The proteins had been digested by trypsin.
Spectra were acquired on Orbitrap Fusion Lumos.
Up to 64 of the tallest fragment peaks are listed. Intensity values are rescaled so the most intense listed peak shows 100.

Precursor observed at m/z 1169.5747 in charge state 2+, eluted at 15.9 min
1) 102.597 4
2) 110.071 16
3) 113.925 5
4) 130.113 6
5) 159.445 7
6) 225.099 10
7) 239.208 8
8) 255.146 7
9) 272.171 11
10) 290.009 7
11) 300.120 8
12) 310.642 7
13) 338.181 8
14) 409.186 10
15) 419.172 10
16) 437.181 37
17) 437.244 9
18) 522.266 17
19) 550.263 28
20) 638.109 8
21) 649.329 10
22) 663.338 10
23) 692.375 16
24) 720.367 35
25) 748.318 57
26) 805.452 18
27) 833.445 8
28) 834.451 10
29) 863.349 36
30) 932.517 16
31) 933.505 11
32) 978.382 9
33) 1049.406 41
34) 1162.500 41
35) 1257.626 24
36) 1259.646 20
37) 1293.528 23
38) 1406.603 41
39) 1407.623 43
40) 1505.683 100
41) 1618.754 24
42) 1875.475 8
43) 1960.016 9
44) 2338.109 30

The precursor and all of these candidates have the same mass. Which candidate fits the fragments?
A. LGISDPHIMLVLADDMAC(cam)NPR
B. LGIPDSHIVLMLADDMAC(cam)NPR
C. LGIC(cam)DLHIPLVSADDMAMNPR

B, namely LGIPDSHIVLMLADDMAC(cam)NPR.

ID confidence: 0.99
Peak assignments:
ion	m/z
immonium H	110.071
internal SH	225.099
y2-NH3	255.146
y2	272.171
internal SHI	338.181
internal PDSHI	550.263
internal PDSHIV	649.329
b7	720.367
y6	748.318
a8	805.452
b8	833.445
y7	863.349
b9	932.517
y8	978.382
y9	1049.406
y10	1162.500
y11	1293.528
y12	1406.603
y13	1505.683
y14	1618.754
precursor	2338.109